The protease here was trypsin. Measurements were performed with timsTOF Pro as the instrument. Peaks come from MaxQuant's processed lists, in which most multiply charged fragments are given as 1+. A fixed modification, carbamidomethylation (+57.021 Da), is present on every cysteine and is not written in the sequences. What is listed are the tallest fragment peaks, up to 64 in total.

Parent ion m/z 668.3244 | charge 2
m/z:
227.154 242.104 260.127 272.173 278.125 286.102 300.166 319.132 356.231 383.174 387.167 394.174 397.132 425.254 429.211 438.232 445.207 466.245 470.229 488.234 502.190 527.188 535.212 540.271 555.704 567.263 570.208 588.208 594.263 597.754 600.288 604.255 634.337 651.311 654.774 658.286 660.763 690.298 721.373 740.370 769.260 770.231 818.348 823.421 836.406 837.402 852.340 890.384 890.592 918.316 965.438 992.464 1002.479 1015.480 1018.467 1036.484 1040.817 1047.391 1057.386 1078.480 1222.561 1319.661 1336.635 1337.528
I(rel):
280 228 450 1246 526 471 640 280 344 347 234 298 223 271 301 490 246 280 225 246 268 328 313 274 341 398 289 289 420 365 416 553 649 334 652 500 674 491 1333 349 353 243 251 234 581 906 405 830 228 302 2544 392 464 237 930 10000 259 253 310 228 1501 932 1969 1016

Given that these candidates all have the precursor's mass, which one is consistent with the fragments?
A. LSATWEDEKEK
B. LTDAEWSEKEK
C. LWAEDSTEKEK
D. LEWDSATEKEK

(C)
Matched b and y ions: 1 for A, 1 for B, 7 for C and 3 for D.

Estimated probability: 0.99
Explained peaks:
| m/z | ion |
|---|---|
| 272.173 | a2 |
| 300.166 | b2 |
| 387.167 | internal-WAE |
| 488.234 | internal-TEKE |
| 502.190 | internal-WAED |
| 634.337 | y5 |
| 721.373 | y6 |
| 836.406 | y7 |
| 965.438 | y8 |
| 1018.467 | y9-18 |
| 1036.484 | y9 |
| 1222.561 | y10 |